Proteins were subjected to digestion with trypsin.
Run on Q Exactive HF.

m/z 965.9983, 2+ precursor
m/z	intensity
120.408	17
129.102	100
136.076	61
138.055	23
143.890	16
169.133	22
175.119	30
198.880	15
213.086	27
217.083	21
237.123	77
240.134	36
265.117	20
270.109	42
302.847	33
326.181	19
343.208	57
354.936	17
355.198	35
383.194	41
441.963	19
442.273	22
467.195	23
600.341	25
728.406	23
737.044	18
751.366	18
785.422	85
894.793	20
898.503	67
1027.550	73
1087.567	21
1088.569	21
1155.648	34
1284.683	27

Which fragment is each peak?
136.076 Imm-Y, 175.119 y(1), 213.086 int(PD), 237.123 a(2), 265.117 b(2), 270.109 int(PDG), 326.181 y(3)-NH3, 343.208 y(3), 355.198 int(SAVP), 383.194 int(PDGL), 442.273 y(4), 600.341 y(6), 728.406 y(8), 785.422 y(9), 898.503 y(10), 1027.550 y(11), 1155.648 y(12), 1284.683 y(13)

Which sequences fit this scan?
{"TYPDGLEKELGGASAVPAR": "secure, 99%"}

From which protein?
NADH dehydrogenase [ubiquinone] 1 beta subcomplex subunit 8, mitochondrial (ALT_2922, A0AAN4T957, Aspergillus lentulus), residues 195 to 213.

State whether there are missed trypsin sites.
The missed-cleavage count is 1, with no cut after K8.